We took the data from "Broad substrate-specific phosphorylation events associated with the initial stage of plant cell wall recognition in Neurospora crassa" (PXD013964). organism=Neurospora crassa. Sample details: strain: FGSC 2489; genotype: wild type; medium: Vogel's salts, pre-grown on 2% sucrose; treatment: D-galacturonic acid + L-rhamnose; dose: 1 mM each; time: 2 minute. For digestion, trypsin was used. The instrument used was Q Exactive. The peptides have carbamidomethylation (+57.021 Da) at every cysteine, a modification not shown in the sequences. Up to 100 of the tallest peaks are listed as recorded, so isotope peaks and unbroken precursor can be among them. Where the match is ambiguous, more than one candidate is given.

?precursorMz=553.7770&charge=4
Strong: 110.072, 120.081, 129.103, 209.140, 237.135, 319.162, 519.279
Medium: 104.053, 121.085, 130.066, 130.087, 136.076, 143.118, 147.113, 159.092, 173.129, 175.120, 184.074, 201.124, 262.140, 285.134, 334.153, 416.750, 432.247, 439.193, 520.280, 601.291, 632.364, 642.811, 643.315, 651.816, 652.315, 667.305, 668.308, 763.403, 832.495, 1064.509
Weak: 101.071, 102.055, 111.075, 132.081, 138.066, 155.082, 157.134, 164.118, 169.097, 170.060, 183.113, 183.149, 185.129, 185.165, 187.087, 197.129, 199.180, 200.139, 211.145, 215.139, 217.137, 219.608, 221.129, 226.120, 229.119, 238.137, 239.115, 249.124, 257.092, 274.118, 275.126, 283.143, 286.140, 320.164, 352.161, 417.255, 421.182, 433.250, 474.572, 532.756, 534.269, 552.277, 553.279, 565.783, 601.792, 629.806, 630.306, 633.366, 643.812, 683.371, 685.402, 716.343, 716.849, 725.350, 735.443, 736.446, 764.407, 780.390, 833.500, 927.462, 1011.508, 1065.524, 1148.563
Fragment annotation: 104.053: imm(M), 110.072: imm(H), 111.075: imm(H) M+1, 120.081: imm(F), 121.085: imm(F) M+1, 129.103: y1-H2O, 130.087: y1-NH3, 147.113: y1, 173.129: internal-SL-CO, 183.113: internal-SL-H2O, 201.124: internal-SL, 209.140: a2, 221.129: internal-TF-CO, 229.119: internal-LD, 237.135: b2, 238.137: b2 M+1, 239.115: internal-HT, 249.124: internal-TF, 262.140: y2, 275.126: internal-HH, 285.134: internal-FH, 286.140: internal-LGD, 319.162: y3, 320.164: y3 M+1, 334.153: b6^2, 352.161: b3, 421.182: b4-H2O, 432.247: y4, 433.250: y4 M+1, 439.193: b4, 519.279: y5, 520.280: y5 M+1, 532.756: b9^2, 534.269: b5-H2O, 565.783: y10-H2O^2, 601.291: b10^2, 601.792: b10^2 M+1, 632.364: y6, 633.366: y6 M+1, 642.811: b11-H2O^2, 643.315: b11-H2O^2 M+1, 643.812: b11-H2O^2 M+2, 651.816: b11^2, 652.315: b11^2 M+1, 667.305: b6, 668.308: b6 M+1, 716.343: b12-H2O^2, 716.849: b12-H2O^2 M+1, 725.350: b12^2, 763.403: y7, 764.407: y7 M+1, 780.390: b7, 927.462: b8, 1011.508: y9, 1064.509: b9, 1148.563: y10
Likeliest peptide: HVDSLDIFHHTFMLSLGDK
Probability: 0.99
Lower-ranked matches: n/a
Mods: none
Calculated monoisotopic mass: 2211.0783 Da
Matched intensity: 74%
From protein: S-adenosyl-L-methionine-dependent methyltransferase (NCU04909, Q7S3V8)
Location: 115-133
Organism: Neurospora crassa